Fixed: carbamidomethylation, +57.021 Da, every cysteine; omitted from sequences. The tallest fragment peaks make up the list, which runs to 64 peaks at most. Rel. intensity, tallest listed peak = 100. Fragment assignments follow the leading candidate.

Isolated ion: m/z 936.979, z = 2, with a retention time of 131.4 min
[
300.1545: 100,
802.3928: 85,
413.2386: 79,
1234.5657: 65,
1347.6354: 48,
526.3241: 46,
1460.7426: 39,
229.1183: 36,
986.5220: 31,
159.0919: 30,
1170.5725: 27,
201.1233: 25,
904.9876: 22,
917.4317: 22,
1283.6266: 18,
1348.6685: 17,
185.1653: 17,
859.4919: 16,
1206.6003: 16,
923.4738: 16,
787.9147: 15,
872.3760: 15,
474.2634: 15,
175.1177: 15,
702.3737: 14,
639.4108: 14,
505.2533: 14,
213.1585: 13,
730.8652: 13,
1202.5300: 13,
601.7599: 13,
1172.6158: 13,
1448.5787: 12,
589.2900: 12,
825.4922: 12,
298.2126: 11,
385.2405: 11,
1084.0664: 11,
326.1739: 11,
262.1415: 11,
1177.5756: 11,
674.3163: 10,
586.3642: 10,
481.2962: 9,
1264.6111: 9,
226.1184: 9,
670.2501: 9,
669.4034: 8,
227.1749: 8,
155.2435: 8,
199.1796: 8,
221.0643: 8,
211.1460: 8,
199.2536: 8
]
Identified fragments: {"262.1415": "y(2)", "505.2533": "y(4)", "802.3928": "y(7)", "917.4317": "y(8)", "1234.5657": "y(11)", "1347.6354": "y(12)", "674.3163": "y(12)++", "1460.7426": "y(13)", "730.8652": "y(13)++", "229.1183": "b(2)", "300.1545": "b(3)", "413.2386": "b(4)", "526.3241": "b(5)", "639.4108": "b(6)", "201.1233": "a(2)", "904.9876": "p-CH4SO++", "199.1796": "internal IL-CO", "227.1749": "internal IL", "298.2126": "internal LAI"}
Best hit: DLAILLGM[Oxidation]LDPAEKDDK (0.99)
Mods: oxidation on M8; Calculated mass: 1871.9550 Da; Matched intensity: 58%; Cleavages seen: 9 of 16; Neutral mass: 1871.943 Da

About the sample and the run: Sample origin: Cricetulus griseus. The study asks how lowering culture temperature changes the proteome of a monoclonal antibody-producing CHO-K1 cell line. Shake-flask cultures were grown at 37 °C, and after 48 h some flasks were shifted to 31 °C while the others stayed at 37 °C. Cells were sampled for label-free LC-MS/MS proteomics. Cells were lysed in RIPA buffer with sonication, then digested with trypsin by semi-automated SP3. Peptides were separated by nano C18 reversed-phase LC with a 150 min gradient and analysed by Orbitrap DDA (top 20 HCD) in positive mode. Conditions of this sample: strain: CHO-K1 (monoclonal antibody producing); material: cells; medium: SFM-II; treatment: temperature shift to 31 °C. Proteins were cut into peptides with trypsin. How were the spectra acquired? On Orbitrap Eclipse, using HCD.